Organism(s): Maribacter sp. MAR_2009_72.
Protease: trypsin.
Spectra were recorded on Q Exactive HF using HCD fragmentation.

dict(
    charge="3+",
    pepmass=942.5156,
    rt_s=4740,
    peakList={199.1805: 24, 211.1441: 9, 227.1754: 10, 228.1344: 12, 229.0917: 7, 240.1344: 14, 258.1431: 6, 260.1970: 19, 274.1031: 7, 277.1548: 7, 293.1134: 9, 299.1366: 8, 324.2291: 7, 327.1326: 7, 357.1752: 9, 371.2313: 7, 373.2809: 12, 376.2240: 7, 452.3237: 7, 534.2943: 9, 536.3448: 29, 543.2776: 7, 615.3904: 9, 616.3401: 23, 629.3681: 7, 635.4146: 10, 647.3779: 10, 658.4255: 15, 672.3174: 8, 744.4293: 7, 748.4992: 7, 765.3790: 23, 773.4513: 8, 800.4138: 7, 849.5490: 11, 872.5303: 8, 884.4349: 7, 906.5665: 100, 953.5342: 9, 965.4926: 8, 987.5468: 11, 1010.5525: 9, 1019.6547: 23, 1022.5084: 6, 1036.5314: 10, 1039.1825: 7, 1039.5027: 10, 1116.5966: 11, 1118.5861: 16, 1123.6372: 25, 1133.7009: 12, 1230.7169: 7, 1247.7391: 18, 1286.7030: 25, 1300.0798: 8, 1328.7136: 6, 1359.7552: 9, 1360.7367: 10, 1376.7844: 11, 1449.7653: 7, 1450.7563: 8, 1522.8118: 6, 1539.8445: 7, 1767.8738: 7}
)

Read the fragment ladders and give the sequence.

The precursor m/z of 942.5156 at charge 3+ translates to a neutral mass of 2824.525 Da.

With water plus a proton (19.018) as the starting point, the y ladder from the C-terminus reads:
y2 260.1970: +241.1792 = a gap consistent with K + L/I
y3 373.2809: +113.0839 = L/I
y4 536.3448: +163.0639 = Y
y5 635.4146: +99.0698 = V
y6 748.4992: +113.0846 = L/I
y7 849.5490: +101.0498 = T
y8 906.5665: +57.0175 = G
y9 1019.6547: +113.0882 = L/I
y10 1133.7009: +114.0462 = N
y11 1247.7391: +114.0382 = N
y12 1376.7844: +129.0453 = E
y13 1539.8445: +163.0601 = Y
Delta mass, final y ion to intact peptide (MH+): 1285.69 = a gap of unknown composition

Series: b; read from: N-terminus; start: a proton (1.007):
b? 228.1344: +227.1271 = a gap consistent with A + R, or L/I + N, or Q + V
b? 357.1752: +129.0408 = E
b? 543.2776: +186.1024 = a gap consistent with S + V
b? 672.3174: +129.0398 = E
b? 800.4138: +128.0964 = K
b? 1010.5525: +210.1387 = a gap consistent with L/I + P
b? 1123.6372: +113.0847 = L/I
b? 1286.7030: +163.0658 = Y
b? 1449.7653: +163.0623 = Y

These singly charged ions give only part of the sequence: [gap 227.1271]E[gap 186.1024]EK[gap 210.1387]LYYENNLGTLVYL[gap 241.1792]. Mass does not tell L from I, so L stands for either.

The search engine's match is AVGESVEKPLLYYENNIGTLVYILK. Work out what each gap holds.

227.1271: AVG, 227.127 by calculation
186.1024: SV, 186.100 by calculation
210.1387: PL, 210.137 by calculation
241.1792: LK, 241.179 by calculation
Its calculated mass is 2824.526 Da, and the precursor gives 2824.525.

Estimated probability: 0.99
Explained peaks: 260.20 [y2], 373.28 [y3], 536.34 [y4], 635.41 [y5], 748.50 [y6], 849.55 [y7], 906.57 [y8], 1019.65 [y9], 1133.70 [y10], 1247.74 [y11], 1376.78 [y12], 1539.84 [y13], 228.13 [b3], 357.18 [b4], 543.28 [b6], 672.32 [b7], 800.41 [b8], 1010.55 [b10], 1123.64 [b11], 1286.70 [b12], 1449.77 [b13], 1230.72 [y11-NH3], 1359.76 [y12-NH3], 1522.81 [y13-NH3], 199.18 [internal LL-CO], 211.14 [internal PL], 227.18 [internal LL], 229.09 [internal NN], 240.13 [internal EK-H2O], 258.14 [internal EK], 274.10 [internal GES], 277.15 [internal LY], 293.11 [internal YE], 299.14 [internal YY-CO], 324.23 [internal PLL], 327.13 [internal YY], 371.23 [internal GTLV], 376.22 [internal LVY], 452.32 [internal KPLL], 1450.76 [b13 M+1]